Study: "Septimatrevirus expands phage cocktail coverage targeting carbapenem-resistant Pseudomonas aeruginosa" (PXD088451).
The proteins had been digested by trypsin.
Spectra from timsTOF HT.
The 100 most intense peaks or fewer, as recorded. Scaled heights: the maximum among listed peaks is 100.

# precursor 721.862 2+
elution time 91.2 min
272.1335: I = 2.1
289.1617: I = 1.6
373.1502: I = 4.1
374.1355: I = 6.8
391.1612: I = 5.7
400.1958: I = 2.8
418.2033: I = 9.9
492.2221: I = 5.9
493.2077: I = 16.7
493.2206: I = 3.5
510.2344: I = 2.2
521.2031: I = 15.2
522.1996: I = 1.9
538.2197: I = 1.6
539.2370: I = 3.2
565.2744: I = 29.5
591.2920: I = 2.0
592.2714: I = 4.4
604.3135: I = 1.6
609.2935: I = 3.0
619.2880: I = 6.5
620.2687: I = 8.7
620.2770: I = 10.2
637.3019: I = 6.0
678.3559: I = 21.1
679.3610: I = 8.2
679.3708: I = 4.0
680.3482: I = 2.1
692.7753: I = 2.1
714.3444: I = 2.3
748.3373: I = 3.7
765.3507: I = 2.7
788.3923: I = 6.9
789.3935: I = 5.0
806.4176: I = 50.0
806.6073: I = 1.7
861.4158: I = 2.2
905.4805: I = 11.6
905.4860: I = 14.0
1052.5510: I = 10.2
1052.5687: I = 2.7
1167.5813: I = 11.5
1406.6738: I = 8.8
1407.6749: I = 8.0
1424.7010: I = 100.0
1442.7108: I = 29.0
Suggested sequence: QFDFVQLFENR - 0.99
Mods: none
Formula: C67H95N17O19
Calculated monoisotopic mass: 1441.6990 Da
Bonds covered: 8 of 10
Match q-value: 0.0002
Stretches of unproven order: Q1-F2, N10-R11
Explained peaks:
mz,ion
272.1335,y2-17
289.1617,y2
373.1502,b3-18
374.1355,b3-17
391.1612,b3
400.1958,y3-18
418.2033,y3
521.2031,b4-17
565.2744,y4
619.2880,b5-18
620.2687,b5-17
637.3019,b5
678.3559,y5
679.3610,y5 isotope
748.3373,b6-17
765.3507,b6
788.3923,y6-18
789.3935,y6-18 isotope
806.4176,y6
861.4158,b7-17
905.4860,y7
1052.5510,y8
1167.5813,y9
1442.7108,precursor